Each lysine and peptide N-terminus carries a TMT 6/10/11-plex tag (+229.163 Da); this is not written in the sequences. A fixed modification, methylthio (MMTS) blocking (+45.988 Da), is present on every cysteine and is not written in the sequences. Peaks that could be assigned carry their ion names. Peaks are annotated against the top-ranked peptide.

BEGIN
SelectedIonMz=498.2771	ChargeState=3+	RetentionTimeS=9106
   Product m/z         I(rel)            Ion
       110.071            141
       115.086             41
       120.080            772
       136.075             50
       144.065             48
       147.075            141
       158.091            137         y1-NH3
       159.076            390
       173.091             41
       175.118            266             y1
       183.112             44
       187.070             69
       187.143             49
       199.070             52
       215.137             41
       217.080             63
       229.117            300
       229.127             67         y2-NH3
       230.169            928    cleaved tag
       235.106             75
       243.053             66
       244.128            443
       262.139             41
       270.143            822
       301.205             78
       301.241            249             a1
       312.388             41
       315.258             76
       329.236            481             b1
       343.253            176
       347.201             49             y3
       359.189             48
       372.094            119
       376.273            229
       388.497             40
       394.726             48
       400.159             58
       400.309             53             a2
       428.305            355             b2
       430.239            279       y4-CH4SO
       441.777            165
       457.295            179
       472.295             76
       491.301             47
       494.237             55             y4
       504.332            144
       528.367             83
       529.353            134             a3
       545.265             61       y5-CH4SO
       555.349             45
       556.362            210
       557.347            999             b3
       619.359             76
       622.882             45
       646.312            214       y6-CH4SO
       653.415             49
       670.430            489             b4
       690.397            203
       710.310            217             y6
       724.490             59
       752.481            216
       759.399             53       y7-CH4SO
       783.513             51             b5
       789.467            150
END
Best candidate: VVEILTDM[Oxidation]TAR
Posterior probability: 0.99
Elemental formula: C61[13C]4H114N15[15N]O21S
Theoretical neutral mass: 1491.8170 Da
Mass error: -5.0 ppm
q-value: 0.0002
Order not fixed by the main ion series: T6-D7, T9-A10
Another precursor seems to contribute: IEFAVAEGAK (3+), giving 376.273 = y1; 472.295 = b2; 504.332 = y3; 619.359 = b3; 690.397 = b4; 789.467 = b5

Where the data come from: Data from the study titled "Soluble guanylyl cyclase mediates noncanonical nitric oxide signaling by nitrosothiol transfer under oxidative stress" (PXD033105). The study's record names Mus musculus and Rattus norvegicus. Protease used: trypsin. Instrument used: Q Exactive HF.